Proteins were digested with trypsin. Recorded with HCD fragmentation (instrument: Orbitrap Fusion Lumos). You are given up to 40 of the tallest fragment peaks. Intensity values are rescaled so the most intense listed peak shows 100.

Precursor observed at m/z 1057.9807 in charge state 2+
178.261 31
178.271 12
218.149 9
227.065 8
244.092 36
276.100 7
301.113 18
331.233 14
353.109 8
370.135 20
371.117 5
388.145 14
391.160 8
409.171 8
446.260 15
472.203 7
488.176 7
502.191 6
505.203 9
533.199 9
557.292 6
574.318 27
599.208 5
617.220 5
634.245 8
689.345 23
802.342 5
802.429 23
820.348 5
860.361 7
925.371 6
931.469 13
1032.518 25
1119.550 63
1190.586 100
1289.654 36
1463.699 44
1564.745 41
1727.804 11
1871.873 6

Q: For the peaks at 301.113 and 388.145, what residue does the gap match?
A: They sit 87.032 apart, and that matches serine (S) (residue mass 87.032).

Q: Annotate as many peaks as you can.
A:
218.149	y(2)
227.065	b(2)-17
244.092	b(2)
276.100	internal-TC(+71.04)
301.113	b(3)
331.233	y(3)
370.135	b(4)-18
371.117	b(4)-17
388.145	b(4)
409.171	internal-GSYT
446.260	y(4)
472.203	internal-LDQD
533.199	b(5)-18
557.292	y(5)-17
574.318	y(5)
634.245	b(6)-18
689.345	y(6)
802.429	y(7)
925.371	b(8)
931.469	y(8)
1032.518	y(9)
1119.550	y(10)
1190.586	y(11)
1289.654	y(12)
1463.699	y(13)
1564.745	y(14)
1727.804	y(15)
1871.873	y(17)

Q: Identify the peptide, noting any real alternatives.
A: DQGSYTC(+71.04)VASTELDQDLAK
Posterior probability: 90%